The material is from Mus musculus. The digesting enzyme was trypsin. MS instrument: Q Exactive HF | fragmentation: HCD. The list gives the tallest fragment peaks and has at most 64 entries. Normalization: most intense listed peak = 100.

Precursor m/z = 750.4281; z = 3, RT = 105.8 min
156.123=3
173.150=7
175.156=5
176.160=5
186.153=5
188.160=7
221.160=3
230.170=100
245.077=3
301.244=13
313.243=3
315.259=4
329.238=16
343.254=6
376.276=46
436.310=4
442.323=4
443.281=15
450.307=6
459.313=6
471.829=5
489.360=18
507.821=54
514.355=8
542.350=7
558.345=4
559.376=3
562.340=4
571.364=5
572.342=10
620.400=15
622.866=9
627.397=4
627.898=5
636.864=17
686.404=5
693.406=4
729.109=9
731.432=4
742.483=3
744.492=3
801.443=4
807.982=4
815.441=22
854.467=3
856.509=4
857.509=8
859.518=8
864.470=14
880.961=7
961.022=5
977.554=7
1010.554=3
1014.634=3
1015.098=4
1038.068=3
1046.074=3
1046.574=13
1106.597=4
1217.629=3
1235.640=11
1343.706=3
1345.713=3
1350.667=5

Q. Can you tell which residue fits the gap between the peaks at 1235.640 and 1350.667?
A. A difference of 115.027 is observed; it matches asparagine (N) with deamidation, residue mass 115.027.

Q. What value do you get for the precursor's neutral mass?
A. The neutral mass is 2248.262 Da, from (m/z − 1.00728) × 3.

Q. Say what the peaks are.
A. 376.276 y1 +K(tmt); 489.360 y2 +I; 620.400 y3 +M; 864.470 y5 +DE; 977.554 y6 +I; 1106.597 y7 +E; 1235.640 y8 +E; 1350.667 y9 +N(deam); 854.467 y10^2 +K(tmt); 961.022 y12^2 +NV; 329.238 b1 +(tmt)-V; 443.281 b2 +N; 542.350 b3 +V; 450.307 b4^2 +K(tmt); 1014.634 b5 +N(deam); 507.821 b5^2; 572.342 b6^2 +E; 636.864 b7^2 +E; 693.406 b8^2 +I; 815.441 b10^2 +DE; 880.961 b11^2 +M; 731.432 y4-H2O; 1217.629 y8-H2O; 301.244 a1; 514.355 a3; 245.077 int N(deam)E; 686.404 int NVK(tmt)N(deam); 230.170 whole tag

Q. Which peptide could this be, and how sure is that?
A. (tmt)-VNVK(tmt)N(deam)EEIDEMIK(tmt), 99%